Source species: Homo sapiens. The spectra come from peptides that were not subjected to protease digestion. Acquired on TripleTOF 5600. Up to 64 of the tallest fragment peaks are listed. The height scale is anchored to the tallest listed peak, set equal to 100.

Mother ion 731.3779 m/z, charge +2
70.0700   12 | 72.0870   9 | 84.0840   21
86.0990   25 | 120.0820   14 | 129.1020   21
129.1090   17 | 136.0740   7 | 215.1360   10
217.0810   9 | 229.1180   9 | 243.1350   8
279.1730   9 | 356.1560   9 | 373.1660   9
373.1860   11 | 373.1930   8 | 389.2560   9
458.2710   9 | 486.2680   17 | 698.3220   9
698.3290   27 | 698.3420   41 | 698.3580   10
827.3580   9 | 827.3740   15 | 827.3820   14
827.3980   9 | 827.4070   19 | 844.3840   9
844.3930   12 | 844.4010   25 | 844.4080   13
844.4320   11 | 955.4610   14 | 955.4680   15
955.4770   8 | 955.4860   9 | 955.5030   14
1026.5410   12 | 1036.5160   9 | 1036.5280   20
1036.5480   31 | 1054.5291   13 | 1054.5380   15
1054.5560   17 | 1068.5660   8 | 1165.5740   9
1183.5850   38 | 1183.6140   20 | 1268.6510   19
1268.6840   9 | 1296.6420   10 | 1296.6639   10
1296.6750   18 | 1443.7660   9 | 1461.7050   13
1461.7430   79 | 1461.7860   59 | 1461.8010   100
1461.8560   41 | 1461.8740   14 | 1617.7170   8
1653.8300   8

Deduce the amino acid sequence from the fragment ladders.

The neutral mass calculated from the precursor m/z 731.3779 and charge 2+ is 1460.741 Da.

We read the b series from the N-terminus, starting from a proton (1.007):
b2 217.0810: +216.0737 = possibly C + L/I, or D + T, or E + S (order not shown)
b3 373.1860: +156.1050 = R
b4 486.2680: +113.0820 = L/I
b6 698.3420: +212.0740 = possibly D + P (order not shown)
b7 827.3820: +129.0400 = E
b8 955.4860: +128.1040 = K
b9 1054.5560: +99.0700 = V
b10 1183.5850: +129.0290 = E
b11 1296.6750: +113.0900 = L/I
Last b -> MH+ - H2O (whole peptide): 147.06 = F

The steps fix {216.0737}RL{212.0740}EKVELF, where a mass stands for residues that they leave open. Read L as L or I.

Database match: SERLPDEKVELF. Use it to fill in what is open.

216.0737 = SE (calculated 216.075)
212.0740 = PD (calculated 212.080)
Peptide mass: 1460.751 Da (calculated).

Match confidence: very strong
Fragment annotation:
86.0990  imm(L/I)
120.0820  imm(F)
217.0810  b2
279.1730  y2
356.1560  b3-17
373.1860  b3
458.2710  a4
486.2680  b4
698.3420  b6
827.3820  b7
955.4860  b8
1036.5480  b9-18
1054.5560  b9
1165.5740  b10-18
1183.5850  b10
1268.6840  a11
1296.6750  b11